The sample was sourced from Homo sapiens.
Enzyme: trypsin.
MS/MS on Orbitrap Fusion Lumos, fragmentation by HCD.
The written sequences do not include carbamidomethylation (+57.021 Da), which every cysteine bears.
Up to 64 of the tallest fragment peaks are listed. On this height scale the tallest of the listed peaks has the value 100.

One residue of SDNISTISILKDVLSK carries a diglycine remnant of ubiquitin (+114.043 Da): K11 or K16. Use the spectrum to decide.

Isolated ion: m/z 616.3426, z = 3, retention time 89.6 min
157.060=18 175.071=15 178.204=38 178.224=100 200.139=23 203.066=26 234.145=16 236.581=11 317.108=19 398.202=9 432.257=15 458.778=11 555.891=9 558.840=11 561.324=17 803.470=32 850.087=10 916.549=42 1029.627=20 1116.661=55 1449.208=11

K11, not K16, is consistent with y2 at 234.145 and y5 at 561.324. Modification site K11, peptide SDNISTISILK[GG]DVLSK.

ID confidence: 99%
Matched peaks: 175.07 = a2; 203.07 = b2; 234.15 = y2; 317.11 = b3; 458.78 = y7 2+; 558.84 = y9 2+; 561.32 = y5; 803.47 = y6; 916.55 = y7; 1029.63 = y8; 1116.66 = y9